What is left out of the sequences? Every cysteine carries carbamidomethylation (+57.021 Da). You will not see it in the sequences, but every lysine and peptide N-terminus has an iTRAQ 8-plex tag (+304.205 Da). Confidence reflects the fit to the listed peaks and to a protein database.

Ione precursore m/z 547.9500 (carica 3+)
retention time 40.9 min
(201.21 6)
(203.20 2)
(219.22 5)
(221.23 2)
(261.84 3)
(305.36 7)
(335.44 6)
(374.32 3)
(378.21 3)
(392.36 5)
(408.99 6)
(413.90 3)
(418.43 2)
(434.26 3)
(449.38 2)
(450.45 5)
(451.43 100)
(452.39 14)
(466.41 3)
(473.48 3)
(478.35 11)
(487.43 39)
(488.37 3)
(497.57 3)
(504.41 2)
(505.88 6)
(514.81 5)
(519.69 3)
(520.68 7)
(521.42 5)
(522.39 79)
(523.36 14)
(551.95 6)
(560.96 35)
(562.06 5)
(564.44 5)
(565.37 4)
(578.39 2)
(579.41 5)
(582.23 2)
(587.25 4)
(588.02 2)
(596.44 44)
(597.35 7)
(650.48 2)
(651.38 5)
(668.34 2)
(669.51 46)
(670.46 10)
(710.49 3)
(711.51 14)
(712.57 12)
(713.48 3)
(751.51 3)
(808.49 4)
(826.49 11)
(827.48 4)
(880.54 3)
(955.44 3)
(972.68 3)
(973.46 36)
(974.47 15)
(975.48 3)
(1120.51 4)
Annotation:
- y1 +K, 451.43
- y2 +A, 522.39
- y3 +F, 669.51
- y4 2+ +M[Oxidation], 408.99
- y5 2+ +D, 466.41
- b1 +S, 392.36
- b2 +G, 449.38
- b4 +FD, 711.51
- b5 +D, 826.49
- b5 2+, 413.90
- b6 +M[Oxidation], 973.46
- b6 2+, 487.43
- b7 +F, 1120.51
- b7 2+, 560.96
- y2-H2O, 504.41
- b3-H2O, 578.39
- b5-H2O, 808.49
- b6-H2O 2+, 478.35
- b3 or b8 2+, 596.44
- y1 isotope, 452.39
- y2 isotope, 523.36
- y3 isotope, 670.46
- b5 isotope, 827.48
- b6 isotope, 974.47
Ranking:
1. SGFDDM[Oxidation]FAK 99%
PTMs: oxidation on M6; Mass error: -2.9 ppm; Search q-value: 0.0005; Order taken from the database: F3-D4

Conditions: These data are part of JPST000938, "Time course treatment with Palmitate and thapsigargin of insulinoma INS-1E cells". Source organism: Rattus rattus. Recorded for this sample: material: INS-1E insulinoma cells; strain: INS-1E. Proteolytic enzyme: trypsin. For these measurements the instrument was LTQ Orbitrap Velos and fragmentation was done by CID. Fragment m/z values are accurate only to about 0.5.